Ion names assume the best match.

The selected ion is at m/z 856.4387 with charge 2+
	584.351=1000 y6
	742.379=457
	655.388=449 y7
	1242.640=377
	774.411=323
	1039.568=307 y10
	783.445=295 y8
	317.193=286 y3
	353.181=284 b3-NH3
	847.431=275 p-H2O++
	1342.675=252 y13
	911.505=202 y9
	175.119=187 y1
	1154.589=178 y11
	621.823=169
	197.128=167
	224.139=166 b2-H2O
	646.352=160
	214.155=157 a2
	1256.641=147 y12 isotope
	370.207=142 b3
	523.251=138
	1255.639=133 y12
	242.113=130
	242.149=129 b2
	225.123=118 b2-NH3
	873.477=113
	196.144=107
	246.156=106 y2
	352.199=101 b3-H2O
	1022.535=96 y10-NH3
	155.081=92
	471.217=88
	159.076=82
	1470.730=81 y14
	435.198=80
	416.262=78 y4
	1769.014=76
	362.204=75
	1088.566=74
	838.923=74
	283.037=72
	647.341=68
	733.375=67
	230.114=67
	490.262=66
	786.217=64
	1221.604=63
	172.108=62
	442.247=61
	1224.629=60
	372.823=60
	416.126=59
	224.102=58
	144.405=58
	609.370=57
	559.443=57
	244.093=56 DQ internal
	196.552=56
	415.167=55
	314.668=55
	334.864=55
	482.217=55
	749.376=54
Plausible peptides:
  QLQSTDQQQAPAVAAR | 99%
Modifications: none | Monoisotopic mass: 1710.8649 Da | Matched intensity: 56% | Bonds covered: 13 of 15 | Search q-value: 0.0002 | Protein match: V-type proton ATPase subunit H (ATP6V1H, A0A671V989) | Protein positions: 468-483 | Precursor neutral mass: 1710.863 Da

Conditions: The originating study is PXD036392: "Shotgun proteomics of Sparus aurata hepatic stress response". Source organism: Sparus aurata. Protein cleavage by trypsin. Measurements were performed with Q Exactive as the instrument.